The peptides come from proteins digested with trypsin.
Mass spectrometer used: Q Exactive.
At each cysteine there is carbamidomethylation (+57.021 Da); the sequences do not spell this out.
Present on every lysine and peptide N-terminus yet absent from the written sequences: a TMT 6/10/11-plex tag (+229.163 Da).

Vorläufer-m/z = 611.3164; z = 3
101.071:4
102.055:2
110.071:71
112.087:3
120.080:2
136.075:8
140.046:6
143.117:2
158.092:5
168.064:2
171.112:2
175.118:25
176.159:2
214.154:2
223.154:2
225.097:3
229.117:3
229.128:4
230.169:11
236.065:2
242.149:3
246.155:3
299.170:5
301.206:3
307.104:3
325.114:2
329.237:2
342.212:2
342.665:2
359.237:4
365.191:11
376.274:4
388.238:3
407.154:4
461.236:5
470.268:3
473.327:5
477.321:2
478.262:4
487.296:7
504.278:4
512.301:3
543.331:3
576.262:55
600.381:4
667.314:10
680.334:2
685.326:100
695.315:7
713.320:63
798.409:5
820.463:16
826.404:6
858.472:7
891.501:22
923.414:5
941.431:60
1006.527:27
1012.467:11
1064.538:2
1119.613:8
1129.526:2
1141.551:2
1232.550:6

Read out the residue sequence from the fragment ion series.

The precursor, m/z 611.3164 with charge state 3+, has neutral mass 1830.927 Da.

y ladder, read from the C-terminal end, beginning with water plus a proton (19.018):
y1 175.118: +156.100 = R
y2 246.155: +71.037 = A
y3 359.237: +113.082 = L/I
y4 487.296: +128.059 = Q
y5 600.381: +113.085 = L/I
y7 820.463: +220.082 = a gap that fits G + Y (order open)
y8 891.501: +71.038 = A
y9 1006.527: +115.026 = D
y10 1119.613: +113.086 = L/I
End of the y ladder to MH+: 712.32 = an unassigned stretch

b series, N-terminal residue first, counted from a proton (1.007):
b1 301.206: +300.199 = A with the terminal +229.16
b2 461.236: +160.030 = C(+57.02)
b3 576.262: +115.026 = D
b4 713.320: +137.058 = H
b5 826.404: +113.084 = L/I
b6 941.431: +115.027 = D
b7 1012.467: +71.036 = A
b9 1232.550: +220.083 = a gap that fits G + Y (order open)

Reading, N- to C-terminus: ACDHLDA<220.083>LQLAR (unresolved stretches are given as masses). Leu and Ile weigh the same, so both are written L.

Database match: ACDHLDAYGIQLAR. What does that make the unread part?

Gap 220.083 -> YG (220.085)
Calculated mass 1830.925 Da; observed 1830.927 Da.

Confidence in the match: 99%
Fragment ions: y1 175.12; y2 246.16; y3 359.24; y4 487.30; y5 600.38; y7 820.46; y8 891.50; y9 1006.53; y10 1119.61; b1 301.21; b2 461.24; b3 576.26; b4 713.32; b5 826.40; b6 941.43; b7 1012.47; b9 1232.55; y1-NH3 158.09; y2-NH3 229.13; y3-NH3 342.21; y4-NH3 470.27; b4-H2O 695.32; b6-H2O 923.41; a4 685.33; a5 798.41; internal GI-CO 143.12; internal GI 171.11; internal IQ-CO 214.15; internal LD 229.12; internal IQ 242.15; internal GIQ 299.17; internal DAYG 407.15; immonium Q 101.07; immonium H 110.07; immonium R-NH3 112.09; immonium Y 136.08; tag ion 230.17